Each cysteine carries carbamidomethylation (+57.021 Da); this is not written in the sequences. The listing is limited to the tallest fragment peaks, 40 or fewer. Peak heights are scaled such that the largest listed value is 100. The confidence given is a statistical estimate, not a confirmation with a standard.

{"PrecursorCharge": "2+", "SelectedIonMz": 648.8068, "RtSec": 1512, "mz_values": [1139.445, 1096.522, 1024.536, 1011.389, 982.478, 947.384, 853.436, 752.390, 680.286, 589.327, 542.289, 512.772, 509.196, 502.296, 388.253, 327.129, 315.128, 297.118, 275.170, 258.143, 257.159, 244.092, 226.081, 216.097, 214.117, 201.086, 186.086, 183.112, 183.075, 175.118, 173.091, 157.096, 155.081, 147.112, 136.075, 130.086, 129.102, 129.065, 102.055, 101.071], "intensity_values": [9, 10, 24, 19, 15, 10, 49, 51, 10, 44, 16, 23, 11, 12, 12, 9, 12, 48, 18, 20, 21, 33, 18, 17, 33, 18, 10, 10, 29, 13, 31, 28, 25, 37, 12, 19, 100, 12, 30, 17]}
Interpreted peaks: imm(Q) (101.071) | a1 (102.055) | y1-H2O (129.102) | y1-NH3 (130.086) | imm(Y) (136.075) | y1 (147.112) | a2 (173.091) | b2-H2O (183.075) | internal-AN (186.086) | b2 (201.086) | internal-NE-CO (216.097) | internal-NE-H2O (226.081) | internal-NE (244.092) | y2-H2O (257.159) | y2-NH3 (258.143) | y2 (275.170) | b3-H2O (297.118) | b3 (315.128) | y3 (388.253) | y4 (502.296) | y5 (589.327) | y6 (752.390) | y7 (853.436) | y8 (982.478) | y9 (1096.522)
Proposed sequence: EANETYSNLQK (high, 99%)
PTMs: none | Chemical formula: C54H85N15O22 | Calculated mass: 1295.5994 Da | Error: -0.2 ppm | Matched intensity: 73% | Bonds covered: 9 of 10 | Species: Sparus aurata | Neutral mass: 1295.599 Da | Residues whose order the peaks leave open: E1-A2
Probable second peptide in the scan: GVGASDEEM[Oxidation]DAAK (2+), giving b2 (157.096) | b3 (214.117) | y6 (680.286) | y9 (1011.389) | y11 (1139.445)

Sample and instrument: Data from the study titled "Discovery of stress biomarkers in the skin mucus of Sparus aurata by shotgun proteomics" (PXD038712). The material is from Sparus aurata. Experimental condition: material: skin mucus; treatment: hypoxia. The peptides result from digestion with trypsin. Mass spectrometer used: Q Exactive.